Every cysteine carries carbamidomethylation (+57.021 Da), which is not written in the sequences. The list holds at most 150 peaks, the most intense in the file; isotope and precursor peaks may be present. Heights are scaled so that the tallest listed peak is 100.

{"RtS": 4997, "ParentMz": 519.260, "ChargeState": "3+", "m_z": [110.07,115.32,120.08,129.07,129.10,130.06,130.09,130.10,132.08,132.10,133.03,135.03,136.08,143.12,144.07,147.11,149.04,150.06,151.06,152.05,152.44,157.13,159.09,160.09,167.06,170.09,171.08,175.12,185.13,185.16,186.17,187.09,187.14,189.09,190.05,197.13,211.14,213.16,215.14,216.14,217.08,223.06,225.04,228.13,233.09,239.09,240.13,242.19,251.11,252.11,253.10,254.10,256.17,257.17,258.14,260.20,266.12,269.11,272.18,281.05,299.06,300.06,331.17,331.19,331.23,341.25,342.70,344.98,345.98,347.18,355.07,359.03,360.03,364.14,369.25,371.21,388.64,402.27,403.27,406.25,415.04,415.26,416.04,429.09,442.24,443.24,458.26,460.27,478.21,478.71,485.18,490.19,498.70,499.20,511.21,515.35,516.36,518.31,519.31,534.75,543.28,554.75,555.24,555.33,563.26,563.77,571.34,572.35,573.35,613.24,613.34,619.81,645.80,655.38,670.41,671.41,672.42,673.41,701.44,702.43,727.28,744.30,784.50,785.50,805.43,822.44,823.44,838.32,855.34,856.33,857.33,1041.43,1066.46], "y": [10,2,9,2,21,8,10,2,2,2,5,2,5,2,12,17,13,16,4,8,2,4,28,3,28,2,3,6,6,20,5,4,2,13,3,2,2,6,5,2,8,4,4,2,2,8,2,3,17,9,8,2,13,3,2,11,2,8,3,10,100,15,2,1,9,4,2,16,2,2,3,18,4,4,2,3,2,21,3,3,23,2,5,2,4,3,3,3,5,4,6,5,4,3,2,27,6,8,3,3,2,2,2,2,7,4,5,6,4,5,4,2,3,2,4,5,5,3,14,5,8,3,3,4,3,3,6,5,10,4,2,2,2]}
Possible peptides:
1) DTMHQNQWLAAIK - 0.99
Molecular formula: C68H106N20O20S; Measured neutral mass: 1554.758 Da
Fragment matches: 110.07 H immonium, 129.10 y1-H2O, 130.09 y1-NH3, 130.10 y1-H2O M+1, 147.11 y1, 159.09 W immonium, 160.09 W immonium M+1, 189.09 a2, 217.08 b2, 242.19 y2-H2O, 256.17 int LAA, 257.17 int LAA M+1, 260.20 y2, 331.23 y3, 342.70 y6-NH3^2+, 364.14 b6^2+, 369.25 int LAAI, 371.21 int WLA, 402.27 y4, 403.27 y4 M+1, 442.24 int WLAA, 485.18 b4, 511.21 int MHQN, 515.35 y5, 516.36 y5 M+1, 613.24 b5, 701.44 y6, 702.43 y6 M+1, 727.28 b6, 838.32 b7-NH3, 855.34 b7, 1041.43 b8

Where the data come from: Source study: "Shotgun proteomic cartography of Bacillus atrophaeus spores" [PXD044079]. The sample derives from Bacillus atrophaeus ATCC 9372. Sample conditions: strain: ATCC 9372; material: spores; extract: SDS-PAGE single band, trypsin digest. Cleaved with trypsin. Measured on Q Exactive HF.